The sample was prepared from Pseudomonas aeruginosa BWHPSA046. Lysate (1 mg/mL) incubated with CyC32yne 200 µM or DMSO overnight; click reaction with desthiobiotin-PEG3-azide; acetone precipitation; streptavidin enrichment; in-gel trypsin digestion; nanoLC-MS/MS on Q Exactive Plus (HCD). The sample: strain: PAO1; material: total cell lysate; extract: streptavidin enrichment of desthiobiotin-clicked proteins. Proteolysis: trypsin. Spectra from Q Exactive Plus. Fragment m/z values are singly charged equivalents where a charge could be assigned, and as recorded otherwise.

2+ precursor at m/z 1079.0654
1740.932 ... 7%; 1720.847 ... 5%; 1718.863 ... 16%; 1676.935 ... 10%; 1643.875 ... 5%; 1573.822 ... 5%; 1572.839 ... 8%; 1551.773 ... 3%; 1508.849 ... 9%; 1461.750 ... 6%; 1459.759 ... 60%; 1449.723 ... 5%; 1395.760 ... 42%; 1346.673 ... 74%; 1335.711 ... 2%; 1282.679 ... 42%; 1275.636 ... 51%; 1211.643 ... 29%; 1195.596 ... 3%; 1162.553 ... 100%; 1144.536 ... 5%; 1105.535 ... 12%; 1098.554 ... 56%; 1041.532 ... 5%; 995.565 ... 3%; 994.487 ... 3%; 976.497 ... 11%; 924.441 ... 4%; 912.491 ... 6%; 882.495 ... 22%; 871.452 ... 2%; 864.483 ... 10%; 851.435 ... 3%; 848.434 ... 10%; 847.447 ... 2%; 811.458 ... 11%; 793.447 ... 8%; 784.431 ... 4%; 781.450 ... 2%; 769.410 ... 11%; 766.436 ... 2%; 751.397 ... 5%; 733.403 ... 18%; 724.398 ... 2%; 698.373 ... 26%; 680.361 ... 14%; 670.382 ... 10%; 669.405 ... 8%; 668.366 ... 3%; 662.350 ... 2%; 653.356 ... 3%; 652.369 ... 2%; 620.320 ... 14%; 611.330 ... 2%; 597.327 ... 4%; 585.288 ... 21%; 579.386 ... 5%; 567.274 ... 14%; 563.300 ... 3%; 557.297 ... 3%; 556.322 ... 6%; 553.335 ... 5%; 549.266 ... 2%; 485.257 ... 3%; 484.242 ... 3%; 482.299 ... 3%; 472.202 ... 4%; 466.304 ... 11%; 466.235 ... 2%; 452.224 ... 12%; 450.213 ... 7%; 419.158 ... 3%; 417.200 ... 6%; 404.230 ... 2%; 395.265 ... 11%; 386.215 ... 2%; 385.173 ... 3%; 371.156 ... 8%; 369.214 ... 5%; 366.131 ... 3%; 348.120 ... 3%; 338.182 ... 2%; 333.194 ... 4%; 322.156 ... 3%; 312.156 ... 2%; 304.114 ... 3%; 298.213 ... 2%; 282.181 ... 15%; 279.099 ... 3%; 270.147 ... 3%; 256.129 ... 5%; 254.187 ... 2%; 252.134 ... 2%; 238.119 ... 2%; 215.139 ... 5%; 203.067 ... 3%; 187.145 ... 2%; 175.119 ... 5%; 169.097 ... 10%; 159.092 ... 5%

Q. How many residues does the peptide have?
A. Its length is 20 residues.

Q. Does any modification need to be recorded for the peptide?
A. Yes, oxidation on M19.

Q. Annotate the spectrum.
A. 175.119 (y1+ +R), 322.156 (y2+ +M[+15.9949]), 450.213 (y3+ +Q), 563.300 (y4+ +L), 620.320 (y5+ +G), 733.403 (y6+ +L), 848.434 (y7+ +D), 976.497 (y8+ +Q), 1105.535 (y9+ +E), 1162.553 (y10+ +G), 1275.636 (y11+ +I), 1346.673 (y12+ +A), 1459.759 (y13+ +L), 1572.839 (y14+ +I), 1643.875 (y15+ +A), 1740.932 (y16+ +P), 215.139 (b2+ +LT), 417.200 (b4+ +DS), 585.288 (b6+ +PA), 698.373 (b7+ +I), 811.458 (b8+ +L), 882.495 (b9+ +A), 386.215 (y3-CH4SO+), 556.322 (y5-CH4SO+), 669.405 (y6-CH4SO+), 784.431 (y7-CH4SO+), 912.491 (y8-CH4SO+), 1041.532 (y9-CH4SO+), 1098.554 (y10-CH4SO+), 1144.536 (y10-H2O+), 1211.643 (y11-CH4SO+), 1282.679 (y12-CH4SO+), 1395.760 (y13-CH4SO+), 1508.849 (y14-CH4SO+), 1676.935 (y16-CH4SO+), 312.156 (b3-H2O+), 567.274 (b6-H2O+), 680.361 (b7-H2O+), 793.447 (b8-H2O+), 864.483 (b9-H2O+), 187.145 (a2+), 557.297 (a6+), 670.382 (a7+), 169.097 (int PA), 203.067 (int DS), 238.119 (int SPA-H2O), 256.129 (int SPA), 282.181 (int PAI), 298.213 (int AIL), 304.114 (int TDS), 369.214 (int SPAI), 371.156 (int DSPA), 395.265 (int PAIL), 466.304 (int PAILA), 579.386 (int PAILAI)

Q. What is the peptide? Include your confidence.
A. LTDSPAILAIGEQDLGLQM[+15.9949]R [99%]